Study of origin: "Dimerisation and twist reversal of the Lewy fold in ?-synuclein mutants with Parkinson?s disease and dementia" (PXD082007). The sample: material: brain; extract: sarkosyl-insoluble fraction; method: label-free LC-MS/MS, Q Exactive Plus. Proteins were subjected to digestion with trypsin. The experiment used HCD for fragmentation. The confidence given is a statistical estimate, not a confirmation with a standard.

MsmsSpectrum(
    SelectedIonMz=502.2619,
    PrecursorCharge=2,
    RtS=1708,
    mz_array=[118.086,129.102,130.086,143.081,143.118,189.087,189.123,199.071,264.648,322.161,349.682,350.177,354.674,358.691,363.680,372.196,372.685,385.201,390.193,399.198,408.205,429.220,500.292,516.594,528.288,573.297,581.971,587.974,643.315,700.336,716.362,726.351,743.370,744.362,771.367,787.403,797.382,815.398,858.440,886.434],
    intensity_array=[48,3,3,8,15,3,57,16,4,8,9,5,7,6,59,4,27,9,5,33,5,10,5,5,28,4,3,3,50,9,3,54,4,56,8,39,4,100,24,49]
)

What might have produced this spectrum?
RGTGGVDTAAV
Chance of being right: 99%
Other contenders: -

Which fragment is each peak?
y1 +V (118.086), y2 +A (189.123), b4 (372.196), b5 +G (429.220), b6 +V (528.288), b6++ (264.648), b7 +D (643.315), b7++ (322.161), b8 +T (744.362), b8++ (372.685), b9 +A (815.398), b9++ (408.205), b10 +A (886.434), b8-H2O (726.351), b8-H2O++ (363.680), b9-H2O (797.382), b9-H2O++ (399.198), a6 (500.292), a9 (787.403), a10 (858.440), AA internal (143.081)

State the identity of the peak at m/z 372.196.
It is b4 at m/z 372.196: the first 4 residues (RGTG), charge 1+.

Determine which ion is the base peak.
m/z 815.398 represents b9, namely the first 9 residues (RGTGGVDTA), charge 1+.

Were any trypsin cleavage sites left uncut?
1: after R1.

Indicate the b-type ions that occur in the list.
b4, b5, b6, b7, b8, b9 and b10.